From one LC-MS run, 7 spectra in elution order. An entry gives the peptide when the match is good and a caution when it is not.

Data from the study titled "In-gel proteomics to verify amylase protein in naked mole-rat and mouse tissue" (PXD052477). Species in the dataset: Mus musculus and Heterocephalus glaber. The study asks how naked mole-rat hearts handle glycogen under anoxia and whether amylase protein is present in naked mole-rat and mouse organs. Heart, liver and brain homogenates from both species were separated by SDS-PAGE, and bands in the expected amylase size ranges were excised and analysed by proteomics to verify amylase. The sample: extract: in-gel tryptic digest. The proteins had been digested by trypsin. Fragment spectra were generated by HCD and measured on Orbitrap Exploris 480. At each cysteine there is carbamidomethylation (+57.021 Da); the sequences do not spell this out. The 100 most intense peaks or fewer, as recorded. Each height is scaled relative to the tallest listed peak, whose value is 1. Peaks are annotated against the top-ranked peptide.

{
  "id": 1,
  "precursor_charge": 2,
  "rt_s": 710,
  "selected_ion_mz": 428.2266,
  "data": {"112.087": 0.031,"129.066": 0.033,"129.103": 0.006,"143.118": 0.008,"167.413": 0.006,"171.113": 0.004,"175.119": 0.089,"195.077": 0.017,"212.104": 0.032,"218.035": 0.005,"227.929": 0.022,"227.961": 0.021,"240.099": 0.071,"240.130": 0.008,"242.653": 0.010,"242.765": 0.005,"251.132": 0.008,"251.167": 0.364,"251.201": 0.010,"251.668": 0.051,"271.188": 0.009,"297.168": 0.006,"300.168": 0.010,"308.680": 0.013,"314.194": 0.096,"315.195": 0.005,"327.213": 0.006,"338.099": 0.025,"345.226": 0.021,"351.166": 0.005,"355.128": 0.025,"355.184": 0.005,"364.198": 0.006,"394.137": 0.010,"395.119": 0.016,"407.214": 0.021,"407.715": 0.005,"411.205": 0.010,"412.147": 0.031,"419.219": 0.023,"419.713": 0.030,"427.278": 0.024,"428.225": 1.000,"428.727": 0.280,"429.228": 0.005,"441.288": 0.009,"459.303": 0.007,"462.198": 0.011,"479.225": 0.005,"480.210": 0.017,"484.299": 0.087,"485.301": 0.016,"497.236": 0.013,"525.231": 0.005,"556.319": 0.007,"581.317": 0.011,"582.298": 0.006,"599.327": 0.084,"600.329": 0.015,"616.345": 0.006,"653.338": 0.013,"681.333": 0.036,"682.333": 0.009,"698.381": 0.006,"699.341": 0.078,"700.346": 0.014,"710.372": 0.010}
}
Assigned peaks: 175.12 y1 +R; 251.17 y4(2+) +GIR; 308.68 y5(2+) +D; 240.10 b2 +[Gln->pyro-Glu]-QQ; 355.13 b3 +D; 412.15 b4 +G; 525.23 b5 +I; 681.33 b6 +R; 314.19 y2-NH3; 484.30 y4-NH3; 242.65 y4-NH3(2+); 599.33 y5-NH3; 300.17 y5-NH3(2+); 364.20 y6-NH3(2+); 338.10 b3-NH3; 394.14 b4-H2O; 395.12 b4-NH3; 212.10 a2; 497.24 a5; 653.34 a6; 419.22 prec-H2O(2+); 419.71 prec-NH3(2+); 428.23 prec(2+); 143.12 int. GI-CO; 171.11 int. GI; 327.21 int. GIR; 112.09 R-NH3 immonium; 251.67 y4(2+) iso1; 315.20 y2-NH3 iso1; 428.73 prec(2+) iso1; 429.23 prec(2+) iso2; 485.30 y4-NH3 iso1; 600.33 y5-NH3 iso1; 682.33 b6 iso1
Likeliest peptide: [Gln->pyro-Glu]-QQDGIRR
Posterior probability: 0.75
Runners-up: none in contention

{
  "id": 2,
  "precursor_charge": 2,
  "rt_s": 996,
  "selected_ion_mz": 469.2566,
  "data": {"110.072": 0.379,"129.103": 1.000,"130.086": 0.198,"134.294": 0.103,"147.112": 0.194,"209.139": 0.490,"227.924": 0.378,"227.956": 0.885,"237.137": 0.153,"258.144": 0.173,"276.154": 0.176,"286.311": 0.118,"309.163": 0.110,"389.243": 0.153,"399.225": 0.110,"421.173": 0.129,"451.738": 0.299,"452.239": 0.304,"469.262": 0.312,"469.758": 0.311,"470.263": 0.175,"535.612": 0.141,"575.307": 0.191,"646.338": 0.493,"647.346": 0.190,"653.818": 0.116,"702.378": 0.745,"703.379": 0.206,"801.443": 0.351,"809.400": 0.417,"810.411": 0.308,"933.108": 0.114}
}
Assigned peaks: 147.11 y1 +K; 276.15 y2 +E; 389.24 y3 +L; 575.31 y5 +DA; 646.34 y6 +A; 809.40 y7 +Y; 129.10 y1-H2O; 130.09 y1-NH3; 258.14 y2-H2O; 421.17 int. YADA; 647.35 y6 iso1
Likeliest peptide: KYADALEK
Posterior probability: 0.90
Runners-up: none in contention

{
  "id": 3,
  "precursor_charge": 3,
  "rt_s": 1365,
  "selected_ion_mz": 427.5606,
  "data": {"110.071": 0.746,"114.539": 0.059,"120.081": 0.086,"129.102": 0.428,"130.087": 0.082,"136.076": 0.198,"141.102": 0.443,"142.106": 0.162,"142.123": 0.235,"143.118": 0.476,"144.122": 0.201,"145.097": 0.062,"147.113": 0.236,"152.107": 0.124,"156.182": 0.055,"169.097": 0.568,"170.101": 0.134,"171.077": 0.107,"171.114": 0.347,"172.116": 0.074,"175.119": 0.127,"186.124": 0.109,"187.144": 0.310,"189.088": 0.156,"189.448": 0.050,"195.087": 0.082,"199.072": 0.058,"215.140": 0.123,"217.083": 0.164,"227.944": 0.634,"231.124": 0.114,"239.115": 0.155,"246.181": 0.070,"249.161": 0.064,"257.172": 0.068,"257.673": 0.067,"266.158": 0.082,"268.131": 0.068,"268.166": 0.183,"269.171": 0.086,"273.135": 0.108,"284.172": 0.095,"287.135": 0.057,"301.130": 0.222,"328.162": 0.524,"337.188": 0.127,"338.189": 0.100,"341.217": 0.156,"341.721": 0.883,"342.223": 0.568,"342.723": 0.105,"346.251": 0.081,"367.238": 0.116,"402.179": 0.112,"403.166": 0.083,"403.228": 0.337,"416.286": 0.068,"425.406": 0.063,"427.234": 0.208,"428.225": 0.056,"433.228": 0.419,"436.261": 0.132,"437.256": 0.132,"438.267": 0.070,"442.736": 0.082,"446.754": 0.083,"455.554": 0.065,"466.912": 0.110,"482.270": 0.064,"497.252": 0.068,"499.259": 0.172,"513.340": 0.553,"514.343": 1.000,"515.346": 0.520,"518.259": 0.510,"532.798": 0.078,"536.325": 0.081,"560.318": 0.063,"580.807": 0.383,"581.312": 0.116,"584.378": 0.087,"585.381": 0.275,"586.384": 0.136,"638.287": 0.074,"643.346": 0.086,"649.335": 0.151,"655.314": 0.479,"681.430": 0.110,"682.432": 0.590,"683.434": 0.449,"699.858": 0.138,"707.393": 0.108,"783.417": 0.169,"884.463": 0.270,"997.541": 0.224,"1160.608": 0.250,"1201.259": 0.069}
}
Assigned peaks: 147.11 y1 +K; 284.17 y2 +H; 560.32 y4 +LY; 707.39 y5 +F; 446.75 y7(2+) +GK; 482.27 y8(2+) +A; 532.80 y9(2+) +T; 217.08 b2 +TD; 499.26 b9(2+); 129.10 y1-H2O; 130.09 y1-NH3; 199.07 b2-H2O; 189.09 a2; 110.07 H immonium; 120.08 F immonium; 136.08 Y immonium
Likeliest peptide: TDTAGKFLYHK
Posterior probability: 0.90
Runners-up: none in contention
Probable co-eluting peptide: VAPAPAVVK/2 at m/z 426.27, with 171.11 b2; 246.18 y2; 268.17 b3; 416.29 y4; 513.34 y5; 584.38 y6; 681.43 y7

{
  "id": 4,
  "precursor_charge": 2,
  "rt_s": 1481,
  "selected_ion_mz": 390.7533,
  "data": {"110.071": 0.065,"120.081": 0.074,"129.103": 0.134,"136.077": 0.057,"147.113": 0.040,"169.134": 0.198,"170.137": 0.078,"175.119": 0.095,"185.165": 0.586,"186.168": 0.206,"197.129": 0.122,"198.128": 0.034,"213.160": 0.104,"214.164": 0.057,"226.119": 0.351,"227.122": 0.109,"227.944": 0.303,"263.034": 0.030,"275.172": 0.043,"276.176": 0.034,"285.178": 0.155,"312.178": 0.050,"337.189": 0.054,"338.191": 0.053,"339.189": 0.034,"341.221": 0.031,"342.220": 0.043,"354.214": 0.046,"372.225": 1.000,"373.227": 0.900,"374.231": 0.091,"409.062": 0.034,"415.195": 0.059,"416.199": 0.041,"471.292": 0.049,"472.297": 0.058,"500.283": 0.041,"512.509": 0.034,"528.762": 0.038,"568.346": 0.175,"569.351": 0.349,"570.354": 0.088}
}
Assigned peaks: 147.11 y1 +K; 275.17 y2 +Q; 372.23 y3 +P; 471.29 y4 +V; 568.35 y5 +P; 341.22 y6(2+) +L; 213.16 b2 +VL; 129.10 y1-H2O; 354.21 y3-H2O; 185.17 a2; 169.13 int. PV-CO; 197.13 int. PV; 226.12 int. PQ; 186.17 a2 iso1; 227.12 int. PQ iso1
Likeliest peptide: VLPVPQK
Posterior probability: 0.95
Runners-up: none in contention

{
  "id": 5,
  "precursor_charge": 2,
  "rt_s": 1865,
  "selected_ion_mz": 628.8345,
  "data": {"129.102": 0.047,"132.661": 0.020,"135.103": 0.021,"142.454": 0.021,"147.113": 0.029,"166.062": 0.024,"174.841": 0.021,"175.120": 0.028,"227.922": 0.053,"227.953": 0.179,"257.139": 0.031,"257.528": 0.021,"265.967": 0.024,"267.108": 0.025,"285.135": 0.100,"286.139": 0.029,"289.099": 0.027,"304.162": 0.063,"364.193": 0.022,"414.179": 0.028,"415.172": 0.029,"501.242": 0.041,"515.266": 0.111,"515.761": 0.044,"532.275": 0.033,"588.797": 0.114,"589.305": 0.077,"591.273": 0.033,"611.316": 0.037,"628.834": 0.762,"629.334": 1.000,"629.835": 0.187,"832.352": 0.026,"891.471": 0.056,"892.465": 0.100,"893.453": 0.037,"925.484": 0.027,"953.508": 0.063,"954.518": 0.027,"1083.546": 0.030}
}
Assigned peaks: no assignments
Likeliest peptide: no peptide assigned

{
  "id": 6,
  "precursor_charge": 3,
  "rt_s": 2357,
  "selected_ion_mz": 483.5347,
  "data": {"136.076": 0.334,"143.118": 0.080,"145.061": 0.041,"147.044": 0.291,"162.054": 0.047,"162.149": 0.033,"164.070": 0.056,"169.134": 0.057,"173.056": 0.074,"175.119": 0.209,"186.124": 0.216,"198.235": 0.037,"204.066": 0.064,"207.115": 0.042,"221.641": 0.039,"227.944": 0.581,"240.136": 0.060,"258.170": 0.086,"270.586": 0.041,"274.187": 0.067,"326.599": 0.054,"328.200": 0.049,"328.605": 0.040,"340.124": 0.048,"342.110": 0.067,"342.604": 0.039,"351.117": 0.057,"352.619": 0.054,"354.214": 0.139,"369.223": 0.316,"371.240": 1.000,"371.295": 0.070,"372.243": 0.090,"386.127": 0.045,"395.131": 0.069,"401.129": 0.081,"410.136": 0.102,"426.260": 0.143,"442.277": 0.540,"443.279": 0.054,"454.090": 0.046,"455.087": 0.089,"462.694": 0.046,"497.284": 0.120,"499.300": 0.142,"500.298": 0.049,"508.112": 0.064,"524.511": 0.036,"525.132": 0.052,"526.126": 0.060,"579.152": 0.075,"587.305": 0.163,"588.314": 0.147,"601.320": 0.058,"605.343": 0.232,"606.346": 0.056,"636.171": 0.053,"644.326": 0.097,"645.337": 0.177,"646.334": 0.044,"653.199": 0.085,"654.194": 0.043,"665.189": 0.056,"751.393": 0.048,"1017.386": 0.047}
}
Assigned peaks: no assignments
Likeliest peptide: no confident match

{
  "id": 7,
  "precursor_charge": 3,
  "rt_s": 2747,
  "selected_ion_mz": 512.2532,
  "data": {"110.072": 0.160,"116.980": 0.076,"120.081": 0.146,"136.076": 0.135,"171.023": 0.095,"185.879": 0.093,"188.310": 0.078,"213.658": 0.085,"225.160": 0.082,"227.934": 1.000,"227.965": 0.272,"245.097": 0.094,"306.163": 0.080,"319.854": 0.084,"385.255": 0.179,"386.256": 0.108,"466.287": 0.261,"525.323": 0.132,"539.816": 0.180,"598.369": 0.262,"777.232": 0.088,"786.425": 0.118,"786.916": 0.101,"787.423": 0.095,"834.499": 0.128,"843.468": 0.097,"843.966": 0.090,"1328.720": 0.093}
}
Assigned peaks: no assignments
Likeliest peptide: no peptide assigned